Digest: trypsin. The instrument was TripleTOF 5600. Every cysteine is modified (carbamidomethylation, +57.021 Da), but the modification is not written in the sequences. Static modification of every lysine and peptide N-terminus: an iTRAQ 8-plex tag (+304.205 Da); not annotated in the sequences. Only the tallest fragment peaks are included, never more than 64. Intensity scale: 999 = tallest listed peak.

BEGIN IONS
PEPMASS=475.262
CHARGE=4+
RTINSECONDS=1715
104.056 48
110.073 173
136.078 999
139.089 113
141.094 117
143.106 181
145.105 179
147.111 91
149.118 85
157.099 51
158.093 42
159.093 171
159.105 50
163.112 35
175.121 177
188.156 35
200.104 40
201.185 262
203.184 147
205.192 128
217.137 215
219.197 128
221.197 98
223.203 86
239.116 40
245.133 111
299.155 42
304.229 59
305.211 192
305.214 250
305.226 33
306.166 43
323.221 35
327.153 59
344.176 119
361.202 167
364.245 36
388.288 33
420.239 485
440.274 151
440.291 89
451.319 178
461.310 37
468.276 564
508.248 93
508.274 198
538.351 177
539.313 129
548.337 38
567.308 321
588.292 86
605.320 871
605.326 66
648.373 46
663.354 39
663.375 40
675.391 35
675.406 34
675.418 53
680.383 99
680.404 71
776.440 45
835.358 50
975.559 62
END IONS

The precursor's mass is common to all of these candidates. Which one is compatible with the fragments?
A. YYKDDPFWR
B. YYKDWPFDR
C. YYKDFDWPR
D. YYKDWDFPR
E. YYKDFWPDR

(A)
Count the b and y ions that match: 6 for A, 3 for B, 4 for C, 3 for D and 4 for E.

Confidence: highly likely, 90%
Interpreted peaks: 175.121 = y1, 361.202 = y2, 508.274 = y3, 605.320 = y4, 835.358 = y6, 468.276 = b1, 158.093 = y1-NH3, 344.176 = y2-NH3, 588.292 = y4-NH3, 440.274 = a1, 548.337 = KD internal, 136.078 = imm(Y), 159.093 = imm(W), 305.214 = cleaved tag